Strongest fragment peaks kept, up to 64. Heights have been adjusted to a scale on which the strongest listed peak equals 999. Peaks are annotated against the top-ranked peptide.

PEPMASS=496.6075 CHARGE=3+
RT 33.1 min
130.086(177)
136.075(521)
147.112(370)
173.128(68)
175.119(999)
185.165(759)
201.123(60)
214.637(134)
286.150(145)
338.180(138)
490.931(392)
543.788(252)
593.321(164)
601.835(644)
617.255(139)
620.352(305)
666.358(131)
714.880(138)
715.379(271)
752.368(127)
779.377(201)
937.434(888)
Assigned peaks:
175.12  y1
286.15  b2
490.93  prec-NH3 3+
543.79  b9 2+
593.32  b10 2+
601.84  y10 2+
620.35  y5
666.36  y11 2+
752.37  b6-NH3
Match: REPTRQ[+0.9840]VFAVQR
Reliability: 95%
Modified residues: deamidation on Q6 | Monoisotopic mass: 1486.8005 Da | Error: +0.1 ppm | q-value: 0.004 | From protein: Neutrophil elastase (ELANE, P08246) | Residues: 92-103 | Residues the ladder does not order: P3-V7, F8-A9

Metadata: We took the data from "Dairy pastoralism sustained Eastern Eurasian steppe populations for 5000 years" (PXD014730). Sample origin: Homo sapiens. Recorded for this sample: material: dental calculus; extract: demineralized, SP3 protein extraction. The protease used was trypsin. Mass spectrometer: Q Exactive.